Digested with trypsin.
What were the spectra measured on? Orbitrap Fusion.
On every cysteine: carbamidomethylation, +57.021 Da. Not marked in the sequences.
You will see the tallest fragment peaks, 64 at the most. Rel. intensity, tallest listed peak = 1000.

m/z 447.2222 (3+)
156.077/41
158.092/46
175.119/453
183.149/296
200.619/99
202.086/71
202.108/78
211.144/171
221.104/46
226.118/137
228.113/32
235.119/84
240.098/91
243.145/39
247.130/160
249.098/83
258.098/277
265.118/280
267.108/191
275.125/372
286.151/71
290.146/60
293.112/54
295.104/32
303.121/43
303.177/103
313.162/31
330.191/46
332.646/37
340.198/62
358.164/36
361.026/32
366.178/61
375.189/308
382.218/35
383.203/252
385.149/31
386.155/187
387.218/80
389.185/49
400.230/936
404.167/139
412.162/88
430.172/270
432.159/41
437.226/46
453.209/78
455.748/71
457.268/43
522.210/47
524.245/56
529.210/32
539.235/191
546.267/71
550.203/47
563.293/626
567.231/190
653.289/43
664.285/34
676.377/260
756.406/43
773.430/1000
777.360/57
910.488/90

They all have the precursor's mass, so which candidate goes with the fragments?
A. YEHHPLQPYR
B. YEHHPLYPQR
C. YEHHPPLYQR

B, YEHHPLYPQR. Matches among the b and y ions: 15 for A, 17 for B and 12 for C.

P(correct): 99%
Fragment annotation: y6 (773.43) | y3 (400.23) | y4 (563.29) | y1 (175.12) | int HH (275.13) | int PL-CO (183.15) | a2 (265.12) | b3 (430.17) | y5 (676.38) | y3-NH3 (383.20) | int EH (267.11) | a4 (539.24) | b4 (567.23) | int EHH-H2O (386.16) | int PL (211.14) | int HH-CO (247.13) | int EHH (404.17) | int PQ (226.12) | y2 (303.18) | y3 2+ (200.62) | y7 (910.49) | b3-H2O (412.16) | int HP (235.12) | int EH-H2O (249.10) | y6 2+ (387.22) | y2-NH3 (286.15) | y7 2+ (455.75) | y4-NH3 (546.27) | b6 (777.36) | b2 (293.11) | b6 2+ (389.19) | y1-NH3 (158.09) | y6-NH3 (756.41) | b5 2+ (332.65) | y3-H2O (382.22) | b5 (664.29)